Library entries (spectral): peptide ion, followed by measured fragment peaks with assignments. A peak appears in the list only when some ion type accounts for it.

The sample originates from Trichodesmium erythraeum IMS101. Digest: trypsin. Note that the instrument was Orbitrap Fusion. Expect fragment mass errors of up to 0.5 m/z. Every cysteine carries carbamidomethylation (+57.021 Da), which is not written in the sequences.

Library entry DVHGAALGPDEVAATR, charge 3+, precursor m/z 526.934
[175.07 15] y1
[347.16 33] y3
[352.17 16] b3 or b8-H2O^2+
[409.09 11] b4
[418.22 100] y4
[419.24 15] y4 iso1
[420.69 8] y8-H2O^2+
[429.67 18] y8^2+
[452.19 11] a5
[480.23 23] b5
[500.27 9] y5-NH3
[517.29 42] y5
[518.27 12] y5 iso1
[551.21 54] b6
[552.23 16] b6 iso1
[581.25 8] b12^2+
[628.31 12] y6-H2O
[636.32 8] a7
[646.31 28] y6
[647.32 10] y6 iso1
[664.30 27] b7
[665.30 9] b7 iso1
[721.31 33] b8
[722.28 17] b8 iso1
[761.33 36] y7
[762.28 15] y7 iso1
[858.37 12] y8
[933.40 13] b10
[1062.41 9] b11
P(correct): 99%

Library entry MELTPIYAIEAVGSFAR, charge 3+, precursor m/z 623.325
[136.05 22] immonium Y
[175.07 14] y1
[197.10 12] y3^2+
[233.07 12] a2
[261.17 16] b2
[374.11 21] b3
[393.17 9] y3
[457.15 8] b4-H2O
[460.24 8] b8^2+
[475.15 15] b4
[480.23 32] y4
[537.22 100] y5
[538.23 27] y5 iso1
[554.23 11] b5-H2O
[572.20 9] b5
[636.30 53] y6
[637.33 17] y6 iso1
[685.33 26] b6
[686.30 13] b6 iso1
[707.32 60] y7
[804.32 7] y15^2+
[818.41 18] y8-H2O
[830.37 8] b7-H2O
[836.41 72] y8
[837.44 24] y8 iso1
[848.31 11] b7
[919.44 23] b8
[920.34 9] b8 iso1
[949.46 22] y9
[950.43 13] y9 iso1
[1020.45 14] y10
P(correct): 99%